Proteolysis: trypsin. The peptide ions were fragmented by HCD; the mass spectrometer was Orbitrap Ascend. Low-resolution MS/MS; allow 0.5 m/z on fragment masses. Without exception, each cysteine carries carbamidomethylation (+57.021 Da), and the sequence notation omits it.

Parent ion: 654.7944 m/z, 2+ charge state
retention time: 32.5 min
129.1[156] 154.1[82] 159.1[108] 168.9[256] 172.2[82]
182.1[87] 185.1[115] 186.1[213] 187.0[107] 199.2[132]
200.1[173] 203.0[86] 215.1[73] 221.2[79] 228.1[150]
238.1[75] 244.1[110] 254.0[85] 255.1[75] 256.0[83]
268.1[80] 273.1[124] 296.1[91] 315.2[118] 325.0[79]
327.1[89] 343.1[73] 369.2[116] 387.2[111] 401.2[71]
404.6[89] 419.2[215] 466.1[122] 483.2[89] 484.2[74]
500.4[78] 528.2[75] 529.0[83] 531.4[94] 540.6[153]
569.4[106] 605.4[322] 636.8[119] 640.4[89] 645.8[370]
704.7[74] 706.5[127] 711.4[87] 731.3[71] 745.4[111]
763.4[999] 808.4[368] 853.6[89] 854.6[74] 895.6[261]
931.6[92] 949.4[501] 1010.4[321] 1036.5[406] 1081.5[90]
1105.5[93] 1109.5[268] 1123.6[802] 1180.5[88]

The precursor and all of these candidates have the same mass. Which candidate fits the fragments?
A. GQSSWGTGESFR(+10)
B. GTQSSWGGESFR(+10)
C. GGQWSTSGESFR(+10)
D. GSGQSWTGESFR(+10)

Answer: A

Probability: 99%
Fragment annotation: 159.1 is Imm-W, 168.9 is b2-NH3, 185.1 is y1, 186.1 is b2, 256.0 is b3-NH3, 273.1 is b3, 315.2 is y2-NH3, 343.1 is b4-NH3, 401.2 is y3-H2O, 419.2 is y3, 528.2 is b5-H2O, 605.4 is y5, 645.8 is p-H2O²⁺, 706.5 is y6, 745.4 is y7-H2O, 763.4 is y7, 949.4 is y8, 1036.5 is y9, 1105.5 is y10-H2O, 1123.6 is y10